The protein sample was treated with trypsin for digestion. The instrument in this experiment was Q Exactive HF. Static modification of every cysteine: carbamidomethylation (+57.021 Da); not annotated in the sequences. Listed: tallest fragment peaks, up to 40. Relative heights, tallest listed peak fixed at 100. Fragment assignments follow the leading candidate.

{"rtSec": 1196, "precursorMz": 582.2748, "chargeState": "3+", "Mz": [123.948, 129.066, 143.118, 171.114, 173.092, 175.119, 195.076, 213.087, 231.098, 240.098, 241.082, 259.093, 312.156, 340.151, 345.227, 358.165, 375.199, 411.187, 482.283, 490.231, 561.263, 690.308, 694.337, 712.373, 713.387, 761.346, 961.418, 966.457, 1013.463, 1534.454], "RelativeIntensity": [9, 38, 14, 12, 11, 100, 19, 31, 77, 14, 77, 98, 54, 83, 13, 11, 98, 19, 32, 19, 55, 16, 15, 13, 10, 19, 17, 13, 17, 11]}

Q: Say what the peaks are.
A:
internal VA-CO	143.118
internal VA	171.114
y1	175.119
a2	231.098
b2-H2O	241.082
b2	259.093
b3-H2O	340.151
b3	358.165
y3	375.199
b4-H2O	411.187
y4	490.231
y5	561.263
y6	690.308
y13++	694.337
y7	761.346
y9	961.418
b9-H2O	966.457

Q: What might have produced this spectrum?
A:
1) EEVAAQRAEAEADAER - 99%